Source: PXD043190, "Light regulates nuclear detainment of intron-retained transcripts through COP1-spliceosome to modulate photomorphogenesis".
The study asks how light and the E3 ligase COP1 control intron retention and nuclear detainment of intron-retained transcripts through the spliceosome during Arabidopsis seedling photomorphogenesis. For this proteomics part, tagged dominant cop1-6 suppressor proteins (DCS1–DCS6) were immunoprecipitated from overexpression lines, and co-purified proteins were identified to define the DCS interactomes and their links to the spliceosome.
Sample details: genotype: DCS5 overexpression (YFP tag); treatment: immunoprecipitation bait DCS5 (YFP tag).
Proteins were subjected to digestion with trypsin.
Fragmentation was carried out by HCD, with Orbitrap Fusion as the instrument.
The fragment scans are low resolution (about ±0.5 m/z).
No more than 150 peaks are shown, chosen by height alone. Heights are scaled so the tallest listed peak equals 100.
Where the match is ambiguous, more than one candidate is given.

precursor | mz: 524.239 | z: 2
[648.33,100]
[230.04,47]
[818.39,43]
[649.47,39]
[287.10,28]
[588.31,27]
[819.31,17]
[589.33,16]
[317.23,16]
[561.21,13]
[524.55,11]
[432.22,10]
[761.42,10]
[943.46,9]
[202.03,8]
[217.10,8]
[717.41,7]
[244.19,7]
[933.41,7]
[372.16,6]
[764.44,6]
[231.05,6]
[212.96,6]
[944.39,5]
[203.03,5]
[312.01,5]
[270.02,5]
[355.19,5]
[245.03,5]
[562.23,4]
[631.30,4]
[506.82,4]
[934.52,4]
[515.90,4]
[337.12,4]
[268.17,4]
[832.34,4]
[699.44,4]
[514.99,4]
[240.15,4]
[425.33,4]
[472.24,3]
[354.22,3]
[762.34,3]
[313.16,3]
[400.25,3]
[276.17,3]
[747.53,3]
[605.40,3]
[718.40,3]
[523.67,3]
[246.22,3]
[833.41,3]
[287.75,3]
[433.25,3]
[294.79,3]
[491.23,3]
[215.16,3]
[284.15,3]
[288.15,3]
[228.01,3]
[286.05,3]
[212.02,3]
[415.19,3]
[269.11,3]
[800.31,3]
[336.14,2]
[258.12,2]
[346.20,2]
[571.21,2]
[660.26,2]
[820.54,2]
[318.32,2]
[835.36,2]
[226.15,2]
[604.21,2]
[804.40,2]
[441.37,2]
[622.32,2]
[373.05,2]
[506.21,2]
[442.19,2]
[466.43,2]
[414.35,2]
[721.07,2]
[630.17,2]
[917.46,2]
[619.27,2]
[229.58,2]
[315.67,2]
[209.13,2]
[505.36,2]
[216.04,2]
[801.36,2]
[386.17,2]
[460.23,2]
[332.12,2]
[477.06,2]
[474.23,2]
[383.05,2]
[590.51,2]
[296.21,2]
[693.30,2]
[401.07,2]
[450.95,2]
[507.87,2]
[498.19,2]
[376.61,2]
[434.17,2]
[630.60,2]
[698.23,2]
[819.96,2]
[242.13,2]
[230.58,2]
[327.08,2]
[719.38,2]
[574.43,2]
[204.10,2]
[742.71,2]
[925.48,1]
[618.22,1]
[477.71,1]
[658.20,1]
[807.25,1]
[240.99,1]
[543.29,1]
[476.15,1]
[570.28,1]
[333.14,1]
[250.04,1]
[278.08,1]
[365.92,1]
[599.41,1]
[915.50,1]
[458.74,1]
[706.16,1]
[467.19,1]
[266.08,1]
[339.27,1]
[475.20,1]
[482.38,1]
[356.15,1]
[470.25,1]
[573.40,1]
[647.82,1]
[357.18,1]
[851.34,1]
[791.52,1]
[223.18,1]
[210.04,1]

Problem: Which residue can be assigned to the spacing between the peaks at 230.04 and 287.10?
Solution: The residue mass of glycine (G) is 57.02, which matches the gap of 57.06.

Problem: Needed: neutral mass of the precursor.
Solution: M = (m/z − 1.00728) × 2 = 1046.463 Da.

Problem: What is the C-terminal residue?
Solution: Arginine [R].

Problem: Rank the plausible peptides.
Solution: NDGISEDAAR, probability 99%

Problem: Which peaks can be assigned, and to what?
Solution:
202.03	a2
212.02	b2-H2O
212.96	b2-NH3
230.04	b2
270.02	b3-NH3
287.10	b3
317.23	y3
400.25	b4
415.19	y4-NH3
432.22	y4
433.25	y4 13C
561.21	y5
562.23	y5 13C
588.31	a6
631.30	y6-NH3
648.33	y6
649.47	y6 13C
761.42	y7
762.34	y7 13C
818.39	y8
819.31	y8 13C
933.41	y9
934.52	y9 13C

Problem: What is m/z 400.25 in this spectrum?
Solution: The ion b4 gives the peak at m/z 400.25; it corresponds to the first 4 residues (NDGI), charge 1+.

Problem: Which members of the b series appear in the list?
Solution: b2, b3 and b4.

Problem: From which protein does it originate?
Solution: RAN GTPase-activating protein 1 (RANGAP1, Q9LE82), residues 246 to 255; it is shared, with other genes numbering 1.